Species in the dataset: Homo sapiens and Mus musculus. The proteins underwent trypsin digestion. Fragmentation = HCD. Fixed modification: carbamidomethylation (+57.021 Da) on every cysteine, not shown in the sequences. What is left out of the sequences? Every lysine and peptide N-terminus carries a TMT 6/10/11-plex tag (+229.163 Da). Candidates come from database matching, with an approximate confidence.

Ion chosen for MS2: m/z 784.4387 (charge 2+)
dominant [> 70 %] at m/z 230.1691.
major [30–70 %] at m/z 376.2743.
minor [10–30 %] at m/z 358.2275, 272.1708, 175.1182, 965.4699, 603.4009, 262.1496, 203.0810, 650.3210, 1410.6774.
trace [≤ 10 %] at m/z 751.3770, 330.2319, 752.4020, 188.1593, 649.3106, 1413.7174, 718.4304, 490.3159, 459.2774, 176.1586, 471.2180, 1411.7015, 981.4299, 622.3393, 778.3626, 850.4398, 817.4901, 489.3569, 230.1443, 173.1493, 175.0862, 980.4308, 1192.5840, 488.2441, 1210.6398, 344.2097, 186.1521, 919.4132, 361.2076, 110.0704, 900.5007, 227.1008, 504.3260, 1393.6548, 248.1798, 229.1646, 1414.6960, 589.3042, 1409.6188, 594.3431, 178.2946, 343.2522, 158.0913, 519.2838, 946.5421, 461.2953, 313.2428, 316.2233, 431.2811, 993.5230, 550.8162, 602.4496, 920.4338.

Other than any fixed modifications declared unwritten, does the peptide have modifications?
No, nothing to report.

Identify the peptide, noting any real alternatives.
QTYEVDLNK
Certainty: very high, 99%

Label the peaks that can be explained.
230.1691 = cleaved tag | 376.2743 = y1 | 358.2275 = b1 | 965.4699 = b6 | 603.4009 = y3 | 751.3770 = b4 | 330.2319 = a1 | 718.4304 = y4 | 490.3159 = y2 | 459.2774 = b2 | 622.3393 = b3 | 850.4398 = b5 | 817.4901 = y5 | 1192.5840 = b8 | 1210.6398 = y8 | 594.3431 = a3 | 946.5421 = y6 | 431.2811 = a2

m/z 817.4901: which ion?
The peak at m/z 817.4901 belongs to y5, i.e. the last 5 residues (VDLNK), charge 1+.

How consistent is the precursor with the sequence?
Calculation gives m/z 784.4402, hence an error of -2.0 ppm.

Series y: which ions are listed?
y1, y2, y3, y4, y5, y6 and y8.

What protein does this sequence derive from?
Succinate dehydrogenase [ubiquinone] iron-sulfur subunit, mitochondrial (SDHB, P21912, Homo sapiens), residues 59 to 67 (other genes whose proteins hold it: 1).